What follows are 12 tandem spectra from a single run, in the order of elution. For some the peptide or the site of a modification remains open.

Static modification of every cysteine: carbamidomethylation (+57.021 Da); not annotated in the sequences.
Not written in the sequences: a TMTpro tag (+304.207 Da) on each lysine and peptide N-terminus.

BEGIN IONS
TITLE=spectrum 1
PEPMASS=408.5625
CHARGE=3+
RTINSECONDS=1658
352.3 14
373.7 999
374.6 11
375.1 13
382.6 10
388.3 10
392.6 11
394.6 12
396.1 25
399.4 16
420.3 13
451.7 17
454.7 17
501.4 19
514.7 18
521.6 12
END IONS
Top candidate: no peptide assigned

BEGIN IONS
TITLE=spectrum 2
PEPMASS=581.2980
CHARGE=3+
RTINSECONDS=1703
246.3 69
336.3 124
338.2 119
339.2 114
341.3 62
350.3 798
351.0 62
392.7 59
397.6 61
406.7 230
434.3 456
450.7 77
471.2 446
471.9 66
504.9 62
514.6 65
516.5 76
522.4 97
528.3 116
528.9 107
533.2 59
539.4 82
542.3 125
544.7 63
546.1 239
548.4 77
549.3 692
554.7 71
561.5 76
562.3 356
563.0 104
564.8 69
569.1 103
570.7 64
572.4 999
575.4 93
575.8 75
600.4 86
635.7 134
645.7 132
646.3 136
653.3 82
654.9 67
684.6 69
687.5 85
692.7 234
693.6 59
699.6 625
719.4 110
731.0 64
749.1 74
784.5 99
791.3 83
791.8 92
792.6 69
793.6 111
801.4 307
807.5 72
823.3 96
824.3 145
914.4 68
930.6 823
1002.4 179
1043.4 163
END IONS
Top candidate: EQHIENDPTQAR (0.99)
Bond coverage: 8 of 11
From protein: Cilia- and flagella-associated protein 97 (Cfap97, Q6ZPR1)
Protein positions: 102-113
Marked peaks: 246.3: y2 +AR, 572.4: y5 +PTQ, 687.5: y6 +D, 801.4: y7 +N, 930.6: y8 +E, 1043.4: y9 +I, 522.4: y9²⁺, 654.9: y11²⁺ +QH, 434.3: b1 +E, 562.3: b2 +Q, 699.6: b3 +H, 350.3: b3²⁺, 406.7: b4²⁺ +I, 471.2: b5²⁺ +E, 528.3: b6²⁺ +N, 749.1: b10²⁺, 784.5: b11²⁺ or a4, 575.4: precursor-H2O³⁺

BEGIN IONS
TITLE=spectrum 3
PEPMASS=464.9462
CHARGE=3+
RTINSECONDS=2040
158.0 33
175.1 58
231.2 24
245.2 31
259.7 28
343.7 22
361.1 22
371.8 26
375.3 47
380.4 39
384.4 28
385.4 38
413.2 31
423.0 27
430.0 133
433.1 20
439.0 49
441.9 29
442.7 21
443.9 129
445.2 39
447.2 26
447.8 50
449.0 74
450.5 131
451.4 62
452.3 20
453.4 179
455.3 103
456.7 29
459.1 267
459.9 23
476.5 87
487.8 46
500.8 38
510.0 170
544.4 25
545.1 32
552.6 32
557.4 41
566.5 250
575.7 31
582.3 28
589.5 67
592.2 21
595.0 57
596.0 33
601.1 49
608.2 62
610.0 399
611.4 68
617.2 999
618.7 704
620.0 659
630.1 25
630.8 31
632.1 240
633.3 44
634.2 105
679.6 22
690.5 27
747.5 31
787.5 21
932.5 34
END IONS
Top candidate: RGQGTLTLSR (0.99)
Bond coverage: 8 of 9
From protein: FLYWCH-type zinc finger-containing protein 1 (Flywch1, Q8CI03)
Protein positions: 344-353
Marked peaks: 175.1: y1 +R, 375.3: y3 +LS, 476.5: y4 +T, 589.5: y5 +L, 690.5: y6 +T, 747.5: y7 +G, 932.5: y9 +GQ, 510.0: b7²⁺, 566.5: b8²⁺ +L, 610.0: b9²⁺ +S, 450.5: b6-H2O²⁺, 618.7: a3

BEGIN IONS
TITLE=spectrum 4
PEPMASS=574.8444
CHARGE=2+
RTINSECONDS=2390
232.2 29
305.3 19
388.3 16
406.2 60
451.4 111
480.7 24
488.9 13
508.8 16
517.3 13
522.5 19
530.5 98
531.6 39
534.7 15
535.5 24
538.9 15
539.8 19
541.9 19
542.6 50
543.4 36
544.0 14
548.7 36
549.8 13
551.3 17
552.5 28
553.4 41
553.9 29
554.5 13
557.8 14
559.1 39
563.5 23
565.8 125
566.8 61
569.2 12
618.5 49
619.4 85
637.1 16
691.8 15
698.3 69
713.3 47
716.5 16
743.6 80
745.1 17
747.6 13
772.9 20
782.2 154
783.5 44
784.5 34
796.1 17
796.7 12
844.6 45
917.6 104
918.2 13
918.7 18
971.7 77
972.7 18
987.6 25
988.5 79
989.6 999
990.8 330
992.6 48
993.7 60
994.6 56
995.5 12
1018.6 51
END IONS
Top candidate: no confident match

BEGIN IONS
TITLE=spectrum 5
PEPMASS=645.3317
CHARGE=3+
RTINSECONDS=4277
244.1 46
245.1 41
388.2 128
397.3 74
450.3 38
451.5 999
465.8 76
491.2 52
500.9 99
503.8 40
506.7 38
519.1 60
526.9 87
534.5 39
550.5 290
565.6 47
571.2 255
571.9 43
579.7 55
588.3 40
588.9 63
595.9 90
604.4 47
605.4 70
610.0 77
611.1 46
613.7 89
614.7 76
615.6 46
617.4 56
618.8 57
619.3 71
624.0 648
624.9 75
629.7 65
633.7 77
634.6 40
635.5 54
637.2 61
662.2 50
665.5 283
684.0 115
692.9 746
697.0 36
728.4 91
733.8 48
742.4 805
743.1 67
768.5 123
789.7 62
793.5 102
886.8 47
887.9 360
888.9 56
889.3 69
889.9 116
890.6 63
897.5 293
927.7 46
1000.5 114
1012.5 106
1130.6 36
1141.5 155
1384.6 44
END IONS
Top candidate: WNYEDEQDVK (0.99)
Bond coverage: 8 of 9
From protein: Neutral alpha-glucosidase C (Ganc, Q8BVW0)
Protein positions: 354-363
Marked peaks: 451.5: y1 +K, 550.5: y2 +V, 793.5: y4 +QD, 397.3: y4²⁺, 605.4: b2 +WN, 768.5: b3 +Y, 897.5: b4 +E, 1012.5: b5 +D, 506.7: b5²⁺, 1141.5: b6 +E, 571.2: b6²⁺, 635.5: b7²⁺ +Q, 1384.6: b8 +D, 692.9: b8²⁺, 742.4: b9²⁺ +V, 588.3: b2-NH3, 684.0: b8-H2O²⁺, 665.5: y3 or y8²⁺

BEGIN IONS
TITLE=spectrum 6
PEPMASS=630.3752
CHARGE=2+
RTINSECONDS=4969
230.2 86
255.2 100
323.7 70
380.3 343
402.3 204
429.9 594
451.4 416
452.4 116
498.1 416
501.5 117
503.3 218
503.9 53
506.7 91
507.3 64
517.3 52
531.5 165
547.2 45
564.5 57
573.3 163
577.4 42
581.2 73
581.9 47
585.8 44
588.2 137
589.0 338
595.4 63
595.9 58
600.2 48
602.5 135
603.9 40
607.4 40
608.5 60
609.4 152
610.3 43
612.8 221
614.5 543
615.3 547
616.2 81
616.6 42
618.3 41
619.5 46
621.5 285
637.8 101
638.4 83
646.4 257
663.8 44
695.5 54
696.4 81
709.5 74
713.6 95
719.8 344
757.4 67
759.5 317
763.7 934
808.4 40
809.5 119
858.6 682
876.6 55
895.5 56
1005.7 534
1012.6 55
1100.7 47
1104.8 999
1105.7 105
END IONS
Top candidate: no reliable match

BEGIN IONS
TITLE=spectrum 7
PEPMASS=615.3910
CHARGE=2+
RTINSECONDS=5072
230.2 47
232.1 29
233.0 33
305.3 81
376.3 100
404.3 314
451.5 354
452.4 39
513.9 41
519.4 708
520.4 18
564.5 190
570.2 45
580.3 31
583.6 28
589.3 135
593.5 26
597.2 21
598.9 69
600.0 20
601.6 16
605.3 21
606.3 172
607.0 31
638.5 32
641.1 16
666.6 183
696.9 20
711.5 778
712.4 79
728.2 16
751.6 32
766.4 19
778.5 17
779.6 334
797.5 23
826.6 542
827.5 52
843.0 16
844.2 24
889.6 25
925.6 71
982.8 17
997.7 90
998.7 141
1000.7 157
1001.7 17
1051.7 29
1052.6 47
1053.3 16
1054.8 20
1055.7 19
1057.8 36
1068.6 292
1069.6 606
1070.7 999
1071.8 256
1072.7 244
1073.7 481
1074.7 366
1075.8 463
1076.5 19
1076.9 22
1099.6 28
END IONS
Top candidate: no reliable match

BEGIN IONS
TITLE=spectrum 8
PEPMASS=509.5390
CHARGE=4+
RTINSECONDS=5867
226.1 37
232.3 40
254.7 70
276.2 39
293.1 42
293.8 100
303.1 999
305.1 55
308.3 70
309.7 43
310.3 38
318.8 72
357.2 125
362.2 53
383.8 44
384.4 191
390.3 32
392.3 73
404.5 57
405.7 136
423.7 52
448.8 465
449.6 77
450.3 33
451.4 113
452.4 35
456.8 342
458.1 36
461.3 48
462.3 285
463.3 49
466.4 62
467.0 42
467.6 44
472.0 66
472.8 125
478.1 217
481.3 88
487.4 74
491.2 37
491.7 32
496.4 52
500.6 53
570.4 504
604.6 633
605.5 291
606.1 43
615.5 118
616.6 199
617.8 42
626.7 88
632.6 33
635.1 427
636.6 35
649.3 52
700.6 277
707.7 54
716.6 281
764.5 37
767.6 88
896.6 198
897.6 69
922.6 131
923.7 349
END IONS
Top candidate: VTVYELENFQGK (0.99)
Bond coverage: 6 of 11
From protein: Beta-crystallin B3 (Crybb3, Q9JJU9)
Protein positions: 26-37
Marked peaks: 451.4: y1 +K, 636.6: y3 +QG, 635.1: y8²⁺, 716.6: y9²⁺ +Y, 404.5: b1 +V, 604.6: b3 +TV, 767.6: b4 +Y, 384.4: b4²⁺, 896.6: b5 +E, 700.6: b9²⁺, 487.4: b2-H2O, 452.4: y1+i, 605.5: b3+i

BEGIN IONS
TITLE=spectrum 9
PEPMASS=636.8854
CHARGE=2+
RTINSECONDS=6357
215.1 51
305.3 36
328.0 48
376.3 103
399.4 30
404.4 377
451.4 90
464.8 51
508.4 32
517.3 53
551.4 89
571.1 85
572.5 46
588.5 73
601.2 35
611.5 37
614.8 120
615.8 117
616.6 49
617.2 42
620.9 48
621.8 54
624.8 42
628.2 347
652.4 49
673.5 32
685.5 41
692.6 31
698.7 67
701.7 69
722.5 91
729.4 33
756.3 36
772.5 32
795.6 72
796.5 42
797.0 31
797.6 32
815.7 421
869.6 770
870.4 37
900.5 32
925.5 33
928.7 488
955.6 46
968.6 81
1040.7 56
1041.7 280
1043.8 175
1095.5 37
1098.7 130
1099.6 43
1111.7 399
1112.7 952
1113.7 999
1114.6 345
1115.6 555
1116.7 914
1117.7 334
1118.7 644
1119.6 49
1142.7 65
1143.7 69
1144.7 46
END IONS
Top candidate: VFTYLIGR (0.99)
Bond coverage: 6 of 7
From protein: Voltage-dependent calcium channel subunit alpha-2/delta-4 (Cacna2d4, Q5RJF7)
Protein positions: 406-413
Marked peaks: 722.5: y6, 869.6: y7 +F, 404.4: b1 +V, 551.4: b2 +F, 652.4: b3 +T, 928.7: b5 +YL, 1041.7: b6 +I, 1098.7: b7 +G, 215.1: y2-NH3, 376.3: a1, 628.2: precursor-H2O²⁺, 870.4: y7+i, 1099.6: b7+i

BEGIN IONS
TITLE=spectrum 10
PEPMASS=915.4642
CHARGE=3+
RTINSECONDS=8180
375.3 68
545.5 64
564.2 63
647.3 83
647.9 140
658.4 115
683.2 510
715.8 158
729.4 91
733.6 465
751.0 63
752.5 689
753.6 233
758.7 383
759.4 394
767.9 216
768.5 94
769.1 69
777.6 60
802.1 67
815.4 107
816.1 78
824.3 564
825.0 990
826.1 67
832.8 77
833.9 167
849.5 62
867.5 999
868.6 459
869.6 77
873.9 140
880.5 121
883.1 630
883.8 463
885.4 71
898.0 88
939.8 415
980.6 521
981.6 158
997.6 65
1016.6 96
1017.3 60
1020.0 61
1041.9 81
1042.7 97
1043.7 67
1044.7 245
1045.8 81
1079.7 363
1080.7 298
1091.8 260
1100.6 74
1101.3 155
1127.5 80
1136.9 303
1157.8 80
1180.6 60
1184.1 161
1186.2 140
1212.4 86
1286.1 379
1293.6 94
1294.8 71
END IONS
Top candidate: ELCENDDLATSLVLDPYLGFR (0.90)
Bond coverage: 12 of 20
From protein: Histone-lysine N-methyltransferase KMT5C (Kmt5c, Q6Q783)
Protein positions: 10-30
Marked peaks: 752.5: y6, 867.5: y7 +D, 980.6: y8 +L, 1079.7: y9 +V, 898.0: y16²⁺, 1020.0: y18²⁺ +EN, 1180.6: b7, 1293.6: b8 +L, 733.6: b10²⁺ +AT, 833.9: b12²⁺ +SL, 883.1: b13²⁺ +V, 939.8: b14²⁺ +L, 1184.1: b18²⁺, 1212.4: b19²⁺ +G, 1286.1: b20²⁺ +F, 849.5: y7-H2O, 767.9: b11-H2O²⁺, 873.9: b13-H2O²⁺, 753.6: y6+i, 868.6: y7+i, 981.6: y8+i, 1080.7: y9+i

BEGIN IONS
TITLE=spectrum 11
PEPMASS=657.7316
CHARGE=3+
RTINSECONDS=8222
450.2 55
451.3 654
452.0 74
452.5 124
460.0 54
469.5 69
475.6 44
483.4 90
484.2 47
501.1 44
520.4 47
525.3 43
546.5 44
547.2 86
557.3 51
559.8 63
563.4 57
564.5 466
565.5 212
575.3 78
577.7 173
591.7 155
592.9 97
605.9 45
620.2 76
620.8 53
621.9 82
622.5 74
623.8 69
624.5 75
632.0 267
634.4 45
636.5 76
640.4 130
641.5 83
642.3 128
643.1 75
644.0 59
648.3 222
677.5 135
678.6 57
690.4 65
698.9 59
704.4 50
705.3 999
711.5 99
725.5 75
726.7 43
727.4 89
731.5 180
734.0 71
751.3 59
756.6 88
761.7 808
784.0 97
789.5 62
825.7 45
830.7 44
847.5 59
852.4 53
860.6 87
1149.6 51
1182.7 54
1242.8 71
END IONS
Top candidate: not identified

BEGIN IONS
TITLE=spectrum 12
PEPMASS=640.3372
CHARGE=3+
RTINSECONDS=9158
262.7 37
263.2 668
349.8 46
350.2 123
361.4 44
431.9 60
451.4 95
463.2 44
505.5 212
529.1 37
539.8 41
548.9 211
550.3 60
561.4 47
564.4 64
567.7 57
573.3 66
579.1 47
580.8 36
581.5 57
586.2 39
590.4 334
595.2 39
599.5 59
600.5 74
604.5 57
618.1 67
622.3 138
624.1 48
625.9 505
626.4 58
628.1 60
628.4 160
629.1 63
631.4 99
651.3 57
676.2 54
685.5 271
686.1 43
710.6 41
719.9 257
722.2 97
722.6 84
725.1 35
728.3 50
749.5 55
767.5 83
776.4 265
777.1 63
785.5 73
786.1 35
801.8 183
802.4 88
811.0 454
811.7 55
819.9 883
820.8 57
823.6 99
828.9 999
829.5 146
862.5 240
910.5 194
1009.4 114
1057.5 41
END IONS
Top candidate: not identified

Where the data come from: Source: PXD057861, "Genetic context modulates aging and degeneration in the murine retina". This sample is of Mus musculus origin. Protease used: trypsin. Tandem mass spectra were obtained on Orbitrap Eclipse by means of CID fragmentation. Fragment m/z values are accurate only to about 0.5.